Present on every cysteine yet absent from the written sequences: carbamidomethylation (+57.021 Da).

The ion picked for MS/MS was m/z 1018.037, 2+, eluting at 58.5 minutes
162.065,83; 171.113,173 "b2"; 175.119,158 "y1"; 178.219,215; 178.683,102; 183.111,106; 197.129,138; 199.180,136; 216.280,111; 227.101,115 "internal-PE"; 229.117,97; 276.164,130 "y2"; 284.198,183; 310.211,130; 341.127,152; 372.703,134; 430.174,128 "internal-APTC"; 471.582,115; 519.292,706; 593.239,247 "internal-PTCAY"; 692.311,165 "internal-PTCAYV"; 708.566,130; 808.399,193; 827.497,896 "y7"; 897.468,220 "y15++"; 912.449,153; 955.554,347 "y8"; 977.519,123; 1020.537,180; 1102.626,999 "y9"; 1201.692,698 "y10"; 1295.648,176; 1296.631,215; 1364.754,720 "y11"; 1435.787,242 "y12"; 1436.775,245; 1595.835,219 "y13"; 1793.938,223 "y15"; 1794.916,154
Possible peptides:
  GLAPTCAYVFQPELLVTR (confidence 99%)
Mods: only the fixed ones; Calculated monoisotopic mass: 2034.0608 Da; Intensity explained: 59%; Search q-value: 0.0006; Source protein: Post-GPI attachment to proteins factor 6 (PGAP6, Q9HCN3); Taxon: Homo sapiens; Order not shown by the fragments: G1-L2, P4-T5, P12-V16

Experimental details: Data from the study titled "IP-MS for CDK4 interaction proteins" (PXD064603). Sample species: Homo sapiens. Recorded for this sample: strain: HEK-293T; material: cells; genotype: Flag empty vector; treatment: anti-Flag immunoprecipitation; time: 48 h after transfection; extract: Flag M2-agarose pull-down, SDS-PAGE. Digested with trypsin. Acquired on Orbitrap Fusion Lumos with HCD.